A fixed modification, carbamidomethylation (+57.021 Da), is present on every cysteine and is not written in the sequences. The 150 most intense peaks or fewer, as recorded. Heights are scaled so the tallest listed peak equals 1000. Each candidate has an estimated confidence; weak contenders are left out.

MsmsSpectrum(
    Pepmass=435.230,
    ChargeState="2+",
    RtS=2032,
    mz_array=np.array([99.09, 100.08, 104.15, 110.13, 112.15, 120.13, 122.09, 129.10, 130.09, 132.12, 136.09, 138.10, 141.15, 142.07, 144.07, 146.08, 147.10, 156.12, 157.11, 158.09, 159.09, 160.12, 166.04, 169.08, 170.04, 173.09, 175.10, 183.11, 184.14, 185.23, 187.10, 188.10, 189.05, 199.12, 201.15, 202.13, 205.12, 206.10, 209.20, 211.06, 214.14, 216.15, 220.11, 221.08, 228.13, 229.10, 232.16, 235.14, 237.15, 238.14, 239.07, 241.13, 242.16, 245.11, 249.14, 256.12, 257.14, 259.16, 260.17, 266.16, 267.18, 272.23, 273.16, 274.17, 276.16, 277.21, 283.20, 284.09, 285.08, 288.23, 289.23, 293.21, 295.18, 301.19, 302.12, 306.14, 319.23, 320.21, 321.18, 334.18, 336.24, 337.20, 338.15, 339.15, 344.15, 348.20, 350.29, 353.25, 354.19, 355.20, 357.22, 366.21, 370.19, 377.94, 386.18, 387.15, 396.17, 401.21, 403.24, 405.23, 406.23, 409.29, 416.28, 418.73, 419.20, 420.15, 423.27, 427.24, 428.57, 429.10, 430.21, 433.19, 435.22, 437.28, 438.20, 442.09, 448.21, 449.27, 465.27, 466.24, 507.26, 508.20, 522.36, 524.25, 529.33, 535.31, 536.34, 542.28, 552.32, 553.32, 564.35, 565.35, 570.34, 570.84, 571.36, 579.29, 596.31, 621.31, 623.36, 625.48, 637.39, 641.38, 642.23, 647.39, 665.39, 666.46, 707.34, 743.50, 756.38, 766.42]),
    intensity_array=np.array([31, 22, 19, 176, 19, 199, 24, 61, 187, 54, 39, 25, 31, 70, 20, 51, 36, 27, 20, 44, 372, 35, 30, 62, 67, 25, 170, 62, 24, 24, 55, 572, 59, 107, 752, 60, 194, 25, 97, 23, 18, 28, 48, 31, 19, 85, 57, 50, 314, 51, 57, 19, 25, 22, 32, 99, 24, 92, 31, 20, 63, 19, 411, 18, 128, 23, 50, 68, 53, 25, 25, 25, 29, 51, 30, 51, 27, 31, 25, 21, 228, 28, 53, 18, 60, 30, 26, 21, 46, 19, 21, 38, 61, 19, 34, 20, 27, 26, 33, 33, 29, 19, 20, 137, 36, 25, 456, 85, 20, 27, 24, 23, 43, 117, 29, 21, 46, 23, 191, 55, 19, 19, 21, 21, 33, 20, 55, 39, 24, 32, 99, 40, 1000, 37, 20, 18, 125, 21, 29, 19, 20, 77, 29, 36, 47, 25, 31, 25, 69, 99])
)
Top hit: DLVHVTW
Match probability: 99%
Also possible: n/a
Modified residues: none
Monoisotopic mass: 868.4443 Da
Matched intensity: 22%
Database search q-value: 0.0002
Protein: Nitroreductase (Nmar_0709, A9A4B6)
Species: Nitrosopumilus maritimus
Neutral mass: 868.445 Da
Order not fixed by the main ion series: D1-L2
Fragment annotation: imm(H) at 110.13, imm(W) at 159.09, a2 at 201.15, y1 at 205.12, b2 at 229.10, y2 at 306.14, y3 at 405.23, a4 at 437.28, b4 at 465.27, b4 13C at 466.24, y4 at 542.28, b5 at 564.35, b5 13C at 565.35, y5 at 641.38, y5 13C at 642.23, b6 at 665.39, b6 13C at 666.46

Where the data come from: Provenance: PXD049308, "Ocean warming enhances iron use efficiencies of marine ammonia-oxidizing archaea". Sample origin: Nitrosopumilus maritimus SCM1. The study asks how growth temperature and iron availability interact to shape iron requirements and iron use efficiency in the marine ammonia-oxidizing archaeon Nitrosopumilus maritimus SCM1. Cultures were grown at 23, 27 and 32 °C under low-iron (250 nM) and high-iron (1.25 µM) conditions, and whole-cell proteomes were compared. Recorded for this sample: strain: SCM1; material: whole cells; medium: trace metal clean medium with 1 mM ammonia. The protease used was trypsin. Which instrument? Orbitrap Fusion. Fragments were measured at unit resolution, so match them within 0.5 m/z.